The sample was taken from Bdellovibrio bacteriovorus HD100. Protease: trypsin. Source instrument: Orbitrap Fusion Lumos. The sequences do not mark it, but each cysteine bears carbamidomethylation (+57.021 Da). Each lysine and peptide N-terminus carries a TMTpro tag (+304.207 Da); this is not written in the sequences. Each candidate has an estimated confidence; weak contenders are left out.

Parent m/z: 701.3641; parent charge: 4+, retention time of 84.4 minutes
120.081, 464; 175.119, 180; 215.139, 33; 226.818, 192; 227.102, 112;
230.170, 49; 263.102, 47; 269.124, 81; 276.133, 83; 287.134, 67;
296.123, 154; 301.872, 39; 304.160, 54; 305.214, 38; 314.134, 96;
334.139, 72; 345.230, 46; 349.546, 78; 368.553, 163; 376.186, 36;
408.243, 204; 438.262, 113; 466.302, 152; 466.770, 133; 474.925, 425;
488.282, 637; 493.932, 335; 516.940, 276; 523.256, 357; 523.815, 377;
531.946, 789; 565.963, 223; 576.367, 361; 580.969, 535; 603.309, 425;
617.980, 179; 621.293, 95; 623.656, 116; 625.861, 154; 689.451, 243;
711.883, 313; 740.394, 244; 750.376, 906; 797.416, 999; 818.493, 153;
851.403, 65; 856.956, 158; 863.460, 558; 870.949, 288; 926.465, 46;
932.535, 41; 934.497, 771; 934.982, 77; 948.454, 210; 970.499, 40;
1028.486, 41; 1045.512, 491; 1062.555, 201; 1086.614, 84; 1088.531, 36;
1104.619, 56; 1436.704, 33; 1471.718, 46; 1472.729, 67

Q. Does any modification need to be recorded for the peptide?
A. No reportable modification.

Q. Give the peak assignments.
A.
m/z 175.119: y1
m/z 304.160: y2
m/z 488.282: y4
m/z 603.309: y5
m/z 750.376: y6
m/z 863.460: y7
m/z 934.497: y8
m/z 1062.555: y9
m/z 466.302: b3^2
m/z 523.815: b4^2
m/z 349.546: b4^3
m/z 368.553: b5^3
m/z 625.861: b6^2
m/z 711.883: b8^2
m/z 474.925: b8^3
m/z 740.394: b9^2
m/z 493.932: b9^3
m/z 797.416: b10^2
m/z 531.946: b10^3
m/z 870.949: b11^2
m/z 580.969: b11^3
m/z 934.982: b12^2
m/z 623.656: b12^3
m/z 970.499: b13^2
m/z 287.134: y2-NH3
m/z 1086.614: b5-NH3
m/z 926.465: b12-NH3^2
m/z 263.102: int. FD
m/z 276.133: int. FQ
m/z 334.139: int. FDA
m/z 376.186: int. LFD
m/z 120.081: imm F
m/z 305.214: cleaved tag

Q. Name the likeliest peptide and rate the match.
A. KGHDGFGDGNFQALFDAIER [very high, 99%]

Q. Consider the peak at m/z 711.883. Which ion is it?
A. m/z 711.883 = b8^2; the first 8 residues (KGHDGFGD), charge 2+.

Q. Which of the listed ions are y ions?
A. y1, y2, y4, y5, y6, y7, y8 and y9.

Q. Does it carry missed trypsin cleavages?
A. 1, C-terminal to K1.

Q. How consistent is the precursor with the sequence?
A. A theoretical m/z of 701.3668 puts the error at -3.9 ppm.